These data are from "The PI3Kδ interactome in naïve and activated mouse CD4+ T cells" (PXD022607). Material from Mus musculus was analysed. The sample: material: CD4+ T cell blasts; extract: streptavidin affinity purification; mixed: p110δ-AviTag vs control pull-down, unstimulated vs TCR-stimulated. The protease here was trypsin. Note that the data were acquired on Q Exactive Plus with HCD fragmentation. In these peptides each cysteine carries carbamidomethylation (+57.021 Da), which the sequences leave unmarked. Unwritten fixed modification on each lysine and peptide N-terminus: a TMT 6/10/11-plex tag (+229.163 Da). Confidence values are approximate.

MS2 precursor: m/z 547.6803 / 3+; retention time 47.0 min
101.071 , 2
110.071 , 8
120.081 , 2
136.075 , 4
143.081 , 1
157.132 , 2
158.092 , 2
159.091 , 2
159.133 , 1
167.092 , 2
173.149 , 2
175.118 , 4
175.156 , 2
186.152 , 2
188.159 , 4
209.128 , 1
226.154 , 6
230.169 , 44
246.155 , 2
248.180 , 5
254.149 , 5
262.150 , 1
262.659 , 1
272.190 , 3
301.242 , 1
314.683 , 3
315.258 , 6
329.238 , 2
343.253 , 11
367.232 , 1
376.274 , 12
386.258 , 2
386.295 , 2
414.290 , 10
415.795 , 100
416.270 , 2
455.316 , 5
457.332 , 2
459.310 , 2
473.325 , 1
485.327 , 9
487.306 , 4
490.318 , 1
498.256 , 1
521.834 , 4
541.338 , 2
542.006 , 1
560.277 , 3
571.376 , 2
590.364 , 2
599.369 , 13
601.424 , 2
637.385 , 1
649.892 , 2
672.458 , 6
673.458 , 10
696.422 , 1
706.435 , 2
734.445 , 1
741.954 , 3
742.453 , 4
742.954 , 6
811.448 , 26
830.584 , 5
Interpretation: LAANPDPKK
Confidence: firm, 99%
PTMs: only the fixed ones; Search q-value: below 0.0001; Protein: Elongin-A (Eloa, Q8CB77); Location: 17-25; Observed mass: 1640.019 Da
Ion assignments: int. AA (143.081), intact tag (230.169), a1 (315.258), b1 (343.253), y1 (376.274), a2 (386.295), b2 (414.290), y3^2+ (415.795), int. PK (455.316), a3 (457.332), b3 (485.327), y5^2+ (521.834), parent-NH3^3+ (542.006), a4 (571.376), b4 (599.369), y8^2+ (649.892), b5 (696.422), b6 (811.448), y3 (830.584)